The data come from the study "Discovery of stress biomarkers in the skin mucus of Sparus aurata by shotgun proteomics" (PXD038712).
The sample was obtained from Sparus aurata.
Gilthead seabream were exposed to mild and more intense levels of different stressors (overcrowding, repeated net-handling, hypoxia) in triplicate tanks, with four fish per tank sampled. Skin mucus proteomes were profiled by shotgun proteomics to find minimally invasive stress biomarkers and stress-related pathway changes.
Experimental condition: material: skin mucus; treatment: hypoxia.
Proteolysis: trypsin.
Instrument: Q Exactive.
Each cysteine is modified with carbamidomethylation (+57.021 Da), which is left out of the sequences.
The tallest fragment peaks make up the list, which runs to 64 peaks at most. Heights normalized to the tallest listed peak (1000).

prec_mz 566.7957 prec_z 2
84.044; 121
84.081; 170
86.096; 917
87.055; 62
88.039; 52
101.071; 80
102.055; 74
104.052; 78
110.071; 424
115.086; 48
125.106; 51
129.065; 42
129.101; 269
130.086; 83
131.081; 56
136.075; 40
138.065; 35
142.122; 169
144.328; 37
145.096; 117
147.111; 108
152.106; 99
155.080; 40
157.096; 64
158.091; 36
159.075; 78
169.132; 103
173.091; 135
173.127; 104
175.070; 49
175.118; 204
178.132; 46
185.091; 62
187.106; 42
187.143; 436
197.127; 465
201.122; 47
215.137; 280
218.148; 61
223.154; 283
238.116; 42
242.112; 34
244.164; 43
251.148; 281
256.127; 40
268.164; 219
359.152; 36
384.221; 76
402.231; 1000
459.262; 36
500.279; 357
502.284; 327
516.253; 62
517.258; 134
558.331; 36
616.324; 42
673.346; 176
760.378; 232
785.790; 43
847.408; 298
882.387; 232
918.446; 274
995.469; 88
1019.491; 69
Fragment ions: 84.081 = imm K-NH3, 86.096 = imm L/I, 88.039 = imm D, 129.101 = y1-H2O, 130.086 = y1-NH3, 131.081 = int(AS-CO), 145.096 = int(TA-CO), 147.111 = y1, 155.080 = int(TA-H2O), 157.096 = int(GV), 159.075 = int(AS), 173.091 = int(TA), 175.070 = int(SS), 185.091 = int(PS), 187.143 = a2, 197.127 = b2-H2O, 201.122 = y2-NH3, 215.137 = b2, 218.148 = y2, 238.116 = int(PSA-H2O), 256.127 = int(PSA), 268.164 = b3-H2O, 359.152 = int(SGVD), 384.221 = y4-H2O, 402.231 = y4, 517.258 = b6, 616.324 = b7, 673.346 = y7, 760.378 = y8, 847.408 = y9, 918.446 = y10, 1019.491 = y11
Best match: LTASSGVDPSAK
Conf.: 0.99
Not ruled out: none in contention
Calculated mass: 1131.5772 Da
Precursor error: -0.3 ppm
Explained intensity: 62%
Cleavages seen: 10 of 11
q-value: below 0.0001
Residues whose order the peaks leave open: P9-S10